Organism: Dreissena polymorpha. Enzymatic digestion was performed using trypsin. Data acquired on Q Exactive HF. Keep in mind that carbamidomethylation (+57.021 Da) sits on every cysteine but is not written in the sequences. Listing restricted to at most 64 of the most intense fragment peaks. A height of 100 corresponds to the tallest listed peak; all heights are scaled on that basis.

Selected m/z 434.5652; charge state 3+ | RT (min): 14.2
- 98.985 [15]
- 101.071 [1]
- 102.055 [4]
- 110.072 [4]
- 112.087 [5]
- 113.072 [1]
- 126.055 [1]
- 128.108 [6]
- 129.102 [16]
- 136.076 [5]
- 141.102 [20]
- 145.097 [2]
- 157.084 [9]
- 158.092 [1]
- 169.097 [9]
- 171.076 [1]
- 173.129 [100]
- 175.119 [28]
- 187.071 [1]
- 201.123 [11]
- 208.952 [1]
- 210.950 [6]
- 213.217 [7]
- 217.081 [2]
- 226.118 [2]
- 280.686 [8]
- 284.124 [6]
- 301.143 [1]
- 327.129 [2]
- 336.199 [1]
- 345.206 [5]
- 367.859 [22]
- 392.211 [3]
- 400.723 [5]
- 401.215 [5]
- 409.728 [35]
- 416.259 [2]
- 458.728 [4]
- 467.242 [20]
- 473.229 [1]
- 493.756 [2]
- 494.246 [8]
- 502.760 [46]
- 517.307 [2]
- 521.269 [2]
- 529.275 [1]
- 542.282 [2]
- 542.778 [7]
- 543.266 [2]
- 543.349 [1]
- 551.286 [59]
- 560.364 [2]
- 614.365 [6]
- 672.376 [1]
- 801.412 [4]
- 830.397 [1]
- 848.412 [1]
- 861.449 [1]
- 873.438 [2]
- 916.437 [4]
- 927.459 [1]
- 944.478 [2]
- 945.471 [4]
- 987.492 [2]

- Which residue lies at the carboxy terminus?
  R, that is, arginine.

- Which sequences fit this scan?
  SLPADEETKRR (very strong)

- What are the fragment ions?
  Imm-E: 102.055
Imm-R-NH3: 112.087
int. PA-CO: 141.102
y1-NH3: 158.092
int. PA: 169.097
a2: 173.129
y1: 175.119
int. AD: 187.071
b2: 201.123
y4++: 280.686
int. PAD: 284.124
y5-H2O++: 336.199
y5++: 345.206
y9+++: 367.859
y6-H2O++: 400.723
y6-NH3++: 401.215
y6++: 409.728
y7-NH3++: 458.728
y7++: 467.242
y8-H2O++: 493.756
y8-NH3++: 494.246
y8++: 502.760
y9-H2O++: 542.282
y9-NH3++: 542.778
y9++: 551.286
y4: 560.364
y5-NH3: 672.376
y8-NH3: 987.492